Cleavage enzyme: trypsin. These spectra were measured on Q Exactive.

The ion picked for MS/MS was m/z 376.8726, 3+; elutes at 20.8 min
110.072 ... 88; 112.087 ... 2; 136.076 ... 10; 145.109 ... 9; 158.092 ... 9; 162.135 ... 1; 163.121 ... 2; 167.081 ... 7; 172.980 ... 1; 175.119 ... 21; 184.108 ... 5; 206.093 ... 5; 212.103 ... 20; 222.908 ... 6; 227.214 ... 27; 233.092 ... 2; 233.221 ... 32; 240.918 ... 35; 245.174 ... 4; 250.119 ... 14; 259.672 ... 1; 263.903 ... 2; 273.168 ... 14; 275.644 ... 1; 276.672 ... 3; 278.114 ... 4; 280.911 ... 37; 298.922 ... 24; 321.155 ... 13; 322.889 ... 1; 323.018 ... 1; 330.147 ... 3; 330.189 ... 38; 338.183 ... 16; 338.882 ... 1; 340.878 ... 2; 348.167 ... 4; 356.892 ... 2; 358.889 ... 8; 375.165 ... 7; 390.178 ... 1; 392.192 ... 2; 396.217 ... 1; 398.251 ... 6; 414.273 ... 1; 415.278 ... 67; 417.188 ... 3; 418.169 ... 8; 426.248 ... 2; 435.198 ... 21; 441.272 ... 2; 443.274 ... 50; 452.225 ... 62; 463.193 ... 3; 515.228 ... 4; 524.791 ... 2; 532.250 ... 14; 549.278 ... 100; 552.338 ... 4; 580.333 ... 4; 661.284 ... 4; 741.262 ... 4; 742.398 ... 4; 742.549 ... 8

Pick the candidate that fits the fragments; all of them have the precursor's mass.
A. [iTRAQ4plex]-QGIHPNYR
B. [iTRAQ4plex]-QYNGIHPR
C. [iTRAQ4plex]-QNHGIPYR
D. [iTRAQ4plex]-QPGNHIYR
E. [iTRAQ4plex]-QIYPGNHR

[iTRAQ4plex]-QGIHPNYR, labeled A. Match counts for b and y ions: 9 for A, 2 for B, 5 for C, 4 for D and 2 for E.

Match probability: 99%
Peak identities: 549.278 [y(4)] | 110.072 [imm H] | 415.278 [a(3)] | 452.225 [y(3)] | 443.274 [b(3)] | 330.189 [b(2)] | 175.119 [y(1)] | 435.198 [y(3)-NH3] | 212.103 [int. PN] | 338.183 [y(2)] | 250.119 [int. NY-CO] | 532.250 [y(4)-NH3] | 273.168 [b(1)] | 321.155 [y(2)-NH3] | 136.076 [imm Y] | 158.092 [y(1)-NH3] | 145.109 [tag ion] | 375.165 [int. PNY] | 184.108 [int. PN-CO] | 278.114 [int. NY] | 245.174 [a(1)] | 552.338 [a(4)] | 580.333 [b(4)] | 112.087 [imm R-NH3] | 426.248 [b(3)-NH3] | 396.217 [b(6)^2]